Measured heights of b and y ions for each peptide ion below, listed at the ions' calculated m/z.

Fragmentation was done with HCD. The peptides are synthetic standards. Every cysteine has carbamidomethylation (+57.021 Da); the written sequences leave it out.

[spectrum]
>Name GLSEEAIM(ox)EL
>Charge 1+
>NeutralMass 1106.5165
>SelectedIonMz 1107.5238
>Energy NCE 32
#m/e|Relative|assignment
171.113|8|b2
258.145|10|b3
387.187|13|b4
408.180|97|y3
516.230|18|b5
521.264|30|y4
587.267|100|b6
592.301|5|y5
700.351|35|b7
847.387|9|b8
976.429|8|b9

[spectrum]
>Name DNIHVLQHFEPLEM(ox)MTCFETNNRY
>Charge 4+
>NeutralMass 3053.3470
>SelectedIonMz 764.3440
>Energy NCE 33
#m/e|Relative|assignment
182.081|24|y1
230.077|19|b2
338.182|6|y2
343.161|4|b3
452.225|14|y3
472.217|6|y7²⁺
479.249|15|b8²⁺
480.220|19|b4
552.232|4|y8²⁺
552.783|9|b9²⁺
566.268|18|y4
579.289|18|b5
617.304|52|b10²⁺
651.306|13|b16³⁺
665.831|22|b11²⁺
667.316|52|y5
692.373|9|b6
722.373|20|b12²⁺
786.894|100|b13²⁺
796.358|48|y6
820.431|15|b7
860.412|6|b14²⁺
925.932|11|b15²⁺
943.427|46|y7
957.490|8|b8
1103.458|13|y8
1233.601|20|b10

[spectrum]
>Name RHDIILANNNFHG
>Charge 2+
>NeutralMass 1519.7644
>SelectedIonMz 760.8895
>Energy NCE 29
#m/e|Relative|assignment
213.098|100|y2
294.167|11|b2
360.167|17|y3
409.194|31|b3
522.278|22|b4
524.288|17|b9²⁺
581.310|50|b10²⁺
635.362|31|b5
654.844|22|b11²⁺
723.373|33|b12²⁺
748.446|28|b6
773.333|11|y7
819.484|22|b7
886.417|11|y8
933.526|14|b8
999.501|14|y9
1047.569|14|b9
1161.612|39|b10
1308.681|69|b11

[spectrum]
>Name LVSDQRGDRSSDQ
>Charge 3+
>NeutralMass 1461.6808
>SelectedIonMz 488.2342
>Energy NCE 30
#m/e|Relative|assignment
213.160|7|b2
460.713|2|y8²⁺
524.742|31|y9²⁺
582.255|2|y10²⁺
592.269|1|y5
625.771|100|y11²⁺
658.813|2|b12²⁺
675.306|35|y12²⁺

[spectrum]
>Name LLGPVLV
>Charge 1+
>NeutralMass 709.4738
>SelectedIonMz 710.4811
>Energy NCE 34
#m/e|Relative|assignment
227.175|16|b2
231.170|43|y2
284.197|16|b3
330.239|2|y3
381.250|6|b4
427.292|54|y4
480.318|100|b5
484.313|38|y5
593.402|33|b6
597.397|7|y6

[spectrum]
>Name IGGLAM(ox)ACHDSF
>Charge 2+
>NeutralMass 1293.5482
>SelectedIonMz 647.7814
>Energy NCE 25
#m/e|Relative|assignment
166.086|24|y1
171.113|24|b2
228.134|56|b3
253.118|10|y2
341.218|19|b4
412.255|9|b5
464.212|3|b9²⁺
477.676|9|y8²⁺
505.204|21|y4
521.726|20|b10²⁺
534.218|8|y9²⁺
559.291|8|b6
562.729|21|y10²⁺
565.242|28|b11²⁺
591.239|22|y11²⁺
630.328|14|b7
665.235|29|y5
736.272|42|y6
790.359|4|b8
883.307|63|y7
927.418|4|b9
954.344|100|y8
1042.444|6|b10
1067.428|7|y9
1124.450|23|y10
1129.476|7|b11
1181.471|68|y11

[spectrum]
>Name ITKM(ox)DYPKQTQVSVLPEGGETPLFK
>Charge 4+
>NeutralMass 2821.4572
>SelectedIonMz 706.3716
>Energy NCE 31
#m/e|Relative|assignment
147.113|4|y1
215.139|3|b2
252.663|1|y4²⁺
294.181|7|y2
343.234|2|b3
384.683|1|b6²⁺
450.896|4|b11³⁺
483.918|1|b12³⁺
504.318|23|y4
512.929|6|b13³⁺
537.777|100|y10²⁺
594.319|10|y11²⁺
605.296|4|b5
605.366|6|y5
611.810|2|b10²⁺
675.840|19|b11²⁺
725.374|13|b12²⁺
734.408|3|y6
736.903|1|y14²⁺
768.360|19|b6
768.890|25|b13²⁺
791.430|10|y7
818.424|27|b14²⁺
848.451|41|y8
851.457|2|y16²⁺
874.966|13|b15²⁺
977.494|18|y9
1074.547|66|y10
1187.631|3|y11
1222.614|1|b10

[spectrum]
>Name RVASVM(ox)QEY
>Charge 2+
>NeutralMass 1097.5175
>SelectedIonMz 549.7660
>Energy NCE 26
#m/e|Relative|assignment
182.081|43|y1
256.177|5|b2
311.124|6|y2
327.214|15|b3
330.679|34|b6²⁺
394.708|25|b7²⁺
414.246|8|b4
439.182|10|y3
459.229|47|b8²⁺
513.314|56|b5
586.218|7|y4
660.350|100|b6
772.318|1|y6
788.408|54|b7
843.355|1|y7
917.451|52|b8

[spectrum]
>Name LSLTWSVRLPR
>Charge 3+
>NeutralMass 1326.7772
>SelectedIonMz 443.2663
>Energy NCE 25
#m/e|Relative|assignment
201.123|8|b2
364.232|1|y6²⁺
457.272|9|y7²⁺
507.796|29|y8²⁺
564.338|72|y9²⁺
607.854|100|y10²⁺